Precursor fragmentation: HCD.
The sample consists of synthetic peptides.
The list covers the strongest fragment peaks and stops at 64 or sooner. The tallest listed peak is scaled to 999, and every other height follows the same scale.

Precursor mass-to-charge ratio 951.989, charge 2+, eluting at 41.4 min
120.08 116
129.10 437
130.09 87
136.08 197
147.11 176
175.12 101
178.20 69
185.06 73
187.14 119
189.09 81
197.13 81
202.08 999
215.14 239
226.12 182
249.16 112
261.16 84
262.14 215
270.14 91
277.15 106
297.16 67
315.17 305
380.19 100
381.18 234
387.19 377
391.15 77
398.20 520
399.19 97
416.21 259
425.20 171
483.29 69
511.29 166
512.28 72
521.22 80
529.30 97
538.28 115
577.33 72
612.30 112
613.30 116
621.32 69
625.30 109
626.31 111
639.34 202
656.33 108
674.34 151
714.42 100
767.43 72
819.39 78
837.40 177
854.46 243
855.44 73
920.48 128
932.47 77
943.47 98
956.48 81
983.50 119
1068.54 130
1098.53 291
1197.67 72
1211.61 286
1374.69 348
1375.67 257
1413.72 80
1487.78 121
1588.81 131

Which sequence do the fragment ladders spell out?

The neutral mass calculated from the precursor m/z 951.989 and charge 2+ is 1901.963 Da.

From the C-terminus, the y series, with water plus one proton (19.018) as its origin:
y1 147.11: +128.09 = K
y2 262.14: +115.03 = D
y3 425.20: +163.06 = Y
y4 538.28: +113.08 = L/I
y5 639.34: +101.06 = T
y6 767.43: +128.09 = K
y7 854.46: +87.03 = S
y8 983.50: +129.04 = E
y9 1098.53: +115.03 = D
y10 1211.61: +113.08 = L/I
y11 1374.69: +163.08 = Y
y12 1487.78: +113.09 = L/I
y13 1588.81: +101.03 = T
From: last y ion; to: whole peptide (MH+); difference: 314.16 = perhaps K + W (order unknown)

b series (read from the N-terminus; start 1.007, a proton):
b2 202.08: +201.07 = perhaps N + S (order unknown)
b3 315.17: +113.09 = L/I
b4 416.21: +101.04 = T
b5 529.30: +113.09 = L/I
b ion 920.48: +391.18 = unidentified residues

What the steps support is [201.07]LTLYLDESKTLYDK; they leave the rest open. L is written for L/I.

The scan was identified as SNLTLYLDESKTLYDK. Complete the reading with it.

Gap 201.07 -> SN (201.075)
Total: 1901.962 Da calculated, 1901.963 Da from the precursor.

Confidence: near certain, 99%
Peak annotations:
m/z 147.11: y1
m/z 262.14: y2
m/z 425.20: y3
m/z 538.28: y4
m/z 639.34: y5
m/z 767.43: y6
m/z 854.46: y7
m/z 983.50: y8
m/z 1098.53: y9
m/z 1211.61: y10
m/z 1374.69: y11
m/z 1487.78: y12
m/z 1588.81: y13
m/z 202.08: b2
m/z 315.17: b3
m/z 416.21: b4
m/z 529.30: b5
m/z 920.48: b8
m/z 129.10: y1-H2O
m/z 130.09: y1-NH3
m/z 621.32: y5-H2O
m/z 185.06: b2-NH3
m/z 297.16: b3-H2O
m/z 398.20: b4-H2O
m/z 399.19: b4-NH3
m/z 511.29: b5-H2O
m/z 512.28: b5-NH3
m/z 674.34: b6-H2O
m/z 943.47: prec-NH3²⁺
m/z 187.14: internal LT-CO
m/z 197.13: internal LT-H2O
m/z 215.14: internal LT
m/z 249.16: internal LY-CO
m/z 277.15: internal LY
m/z 521.22: internal YLDE
m/z 136.08: immonium Y